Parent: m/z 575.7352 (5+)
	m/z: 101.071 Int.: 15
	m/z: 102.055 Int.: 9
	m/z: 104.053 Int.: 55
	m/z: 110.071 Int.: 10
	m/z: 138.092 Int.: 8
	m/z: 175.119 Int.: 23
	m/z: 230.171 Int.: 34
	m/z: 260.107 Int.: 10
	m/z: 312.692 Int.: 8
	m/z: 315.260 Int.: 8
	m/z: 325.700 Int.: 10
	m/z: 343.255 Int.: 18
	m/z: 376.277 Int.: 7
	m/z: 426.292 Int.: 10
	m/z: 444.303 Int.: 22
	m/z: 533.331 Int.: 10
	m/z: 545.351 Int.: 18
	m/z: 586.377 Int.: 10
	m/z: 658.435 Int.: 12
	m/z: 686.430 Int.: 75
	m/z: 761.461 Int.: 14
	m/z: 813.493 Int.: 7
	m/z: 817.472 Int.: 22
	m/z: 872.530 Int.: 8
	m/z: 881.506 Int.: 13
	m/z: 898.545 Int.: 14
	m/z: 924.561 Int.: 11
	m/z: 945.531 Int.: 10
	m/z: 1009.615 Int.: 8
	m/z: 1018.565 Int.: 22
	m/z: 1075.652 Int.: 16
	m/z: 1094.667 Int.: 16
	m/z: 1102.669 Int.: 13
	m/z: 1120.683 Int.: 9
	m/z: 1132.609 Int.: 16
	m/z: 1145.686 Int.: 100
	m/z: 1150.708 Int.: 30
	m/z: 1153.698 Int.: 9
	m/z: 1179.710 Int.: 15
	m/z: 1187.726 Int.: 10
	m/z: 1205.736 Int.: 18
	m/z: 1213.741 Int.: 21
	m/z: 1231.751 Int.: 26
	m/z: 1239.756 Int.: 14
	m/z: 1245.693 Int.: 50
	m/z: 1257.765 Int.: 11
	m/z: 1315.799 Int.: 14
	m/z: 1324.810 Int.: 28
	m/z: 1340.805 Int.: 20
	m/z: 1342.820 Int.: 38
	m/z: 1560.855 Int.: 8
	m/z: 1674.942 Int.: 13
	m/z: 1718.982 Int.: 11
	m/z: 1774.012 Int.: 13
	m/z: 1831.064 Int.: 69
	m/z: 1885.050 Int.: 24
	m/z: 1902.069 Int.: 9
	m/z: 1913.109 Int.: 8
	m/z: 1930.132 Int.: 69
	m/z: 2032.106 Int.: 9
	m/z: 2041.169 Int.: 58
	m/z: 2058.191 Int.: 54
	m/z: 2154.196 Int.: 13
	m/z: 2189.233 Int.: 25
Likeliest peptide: (tmt)-ITELMQVLK(tmt)DLNHGK(tmt)YER
Reliability: 99%
Molecular formula: C120[13C]12H219N30[15N]3O35S | Calculated monoisotopic mass: 2873.6406 Da | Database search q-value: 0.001 | Observed mass: 2873.640 Da | Residues the ladder does not order: E3-L4, L8-D10, G14-E17
Marked peaks: 175.119 y1+ | 881.506 y5+ | 1018.565 y6+ | 1132.609 y7+ | 1245.693 y8+ | 1831.064 y11+ | 1930.132 y12+ | 2058.191 y13+ | 2189.233 y14+ | 343.255 b1+ | 444.303 b2+ | 686.430 b4+ | 817.472 b5+ | 945.531 b6+ | 1913.109 y12-NH3+ | 2041.169 y13-NH3+ | 426.292 b2-H2O+ | 315.260 a1+ | 545.351 a3+ | 658.435 a4+ | 260.107 internal-MQ | 586.377 internal-LK(tmt)D | 101.071 Q immonium | 102.055 E immonium | 104.053 M immonium | 110.071 H immonium | 230.171 cleaved tag

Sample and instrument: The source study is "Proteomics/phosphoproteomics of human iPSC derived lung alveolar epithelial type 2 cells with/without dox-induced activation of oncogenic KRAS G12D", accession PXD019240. The sample under study is from Homo sapiens. Sample details: strain: iPSC line with NKX2-1 GFP and SFTPC tdTomato reporters; material: iPSC-derived alveolar epithelial type 2 cells; genotype: doxycycline-inducible KRAS G12D in AAVS1; extract: whole proteome; tmt mix: doxycycline vs vehicle. Digest: trypsin. Instrument of acquisition: Q Exactive HF-X. Fragment peaks have been charge-reduced to 1+ wherever their charge could be determined.